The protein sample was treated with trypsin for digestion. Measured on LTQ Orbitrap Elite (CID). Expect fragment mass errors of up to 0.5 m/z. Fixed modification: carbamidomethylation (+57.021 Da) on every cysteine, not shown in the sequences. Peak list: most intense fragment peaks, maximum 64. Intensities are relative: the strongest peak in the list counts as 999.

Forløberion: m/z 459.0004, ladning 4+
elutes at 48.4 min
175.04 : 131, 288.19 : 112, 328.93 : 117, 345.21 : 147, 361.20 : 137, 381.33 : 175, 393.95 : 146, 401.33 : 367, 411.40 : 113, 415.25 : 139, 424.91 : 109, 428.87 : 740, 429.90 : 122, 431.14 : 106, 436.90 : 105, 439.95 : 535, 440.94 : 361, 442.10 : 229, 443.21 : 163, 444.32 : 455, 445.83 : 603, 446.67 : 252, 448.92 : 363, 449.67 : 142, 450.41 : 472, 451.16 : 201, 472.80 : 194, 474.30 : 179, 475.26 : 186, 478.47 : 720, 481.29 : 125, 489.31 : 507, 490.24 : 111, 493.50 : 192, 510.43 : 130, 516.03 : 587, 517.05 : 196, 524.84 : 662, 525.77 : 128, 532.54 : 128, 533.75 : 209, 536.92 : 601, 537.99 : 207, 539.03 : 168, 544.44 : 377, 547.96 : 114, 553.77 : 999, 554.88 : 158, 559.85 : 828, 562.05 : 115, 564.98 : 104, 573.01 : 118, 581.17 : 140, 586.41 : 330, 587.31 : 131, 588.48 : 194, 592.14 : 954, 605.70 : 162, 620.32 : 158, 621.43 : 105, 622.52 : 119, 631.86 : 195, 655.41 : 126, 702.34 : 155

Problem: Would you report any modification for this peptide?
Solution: None to report.

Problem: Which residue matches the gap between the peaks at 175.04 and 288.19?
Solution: That is a gap of 113.15, so it matches leucine or isoleucine (L/I) (residue mass 113.08).

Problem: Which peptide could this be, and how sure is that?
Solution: {"RGYNNRSEAIRDILR": "near certain"}

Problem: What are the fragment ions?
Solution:
ion	m/z
y14^3	559.85
y7^2	428.87
b12^3	478.47
b9^2	524.84
y9^2	536.92
b8^2	489.31
y3	401.33
y8^2	493.50
b6^2	381.33
y1	175.04
y2	288.19
b7^2	424.91

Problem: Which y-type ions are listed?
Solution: y1, y2, y3, y7, y8, y9 and y14.

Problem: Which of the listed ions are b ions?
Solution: b6, b7, b8, b9 and b12.